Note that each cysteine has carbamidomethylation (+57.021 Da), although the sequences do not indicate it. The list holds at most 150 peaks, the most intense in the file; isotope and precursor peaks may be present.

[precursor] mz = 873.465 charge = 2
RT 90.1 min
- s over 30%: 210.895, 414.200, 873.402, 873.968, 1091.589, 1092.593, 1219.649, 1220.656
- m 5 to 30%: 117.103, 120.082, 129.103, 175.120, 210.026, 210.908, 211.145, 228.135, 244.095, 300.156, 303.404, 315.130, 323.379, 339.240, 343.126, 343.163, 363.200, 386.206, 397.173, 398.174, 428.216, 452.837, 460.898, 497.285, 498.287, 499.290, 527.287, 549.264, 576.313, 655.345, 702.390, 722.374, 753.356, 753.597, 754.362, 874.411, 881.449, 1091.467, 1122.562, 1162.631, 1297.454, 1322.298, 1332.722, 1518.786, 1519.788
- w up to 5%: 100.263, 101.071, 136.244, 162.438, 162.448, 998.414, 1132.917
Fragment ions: y1 +R 175.120 | y3 +TS 363.200 | y5 +GE 549.264 | y7 +GF 753.356 | y8 +K 881.449 | y10 +PI 1091.589 | y11 +A 1162.631 | y12 +G 1219.649 | y13 +I 1332.722 | y14 2+ +A 702.390 | y15 +D 1518.786 | b2 +VQ 228.135 | b3 +D 343.163 | b4 +A 414.200 | b5 +I 527.287 | b7 +GA 655.345 | b4-NH3 397.173 | a4 386.206 | a5 499.290 | internal-PI 211.145 | internal-QD 244.095 | internal-DAI 300.156 | internal-QDA 315.130 | internal-PIK 339.240 | internal-QDAI 428.216 | immonium Q 101.071 | immonium F 120.082 | y7 isotope 754.362 | y10 isotope 1092.593 | y12 isotope 1220.656 | y15 isotope 1519.788
Match: VQDAIGAPIKGFGETSR (confident)
Mods: none
Intensity explained: 54%
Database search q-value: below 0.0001
From protein: Mitochondrial import inner membrane translocase subunit Tim21 (Dmel\CG7382, Q9VMR0)
Location: 123-139
Protein's organism: Drosophila melanogaster
Precursor neutral mass: 1744.915 Da
Stretches of unproven order: V1-Q2, P8-I9, G11-F12, G13-E14, T15-S16

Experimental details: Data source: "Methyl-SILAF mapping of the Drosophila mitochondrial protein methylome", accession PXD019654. The sample was taken from Drosophila melanogaster. Enzyme used for proteolysis: trypsin. Method used for fragmentation: HCD.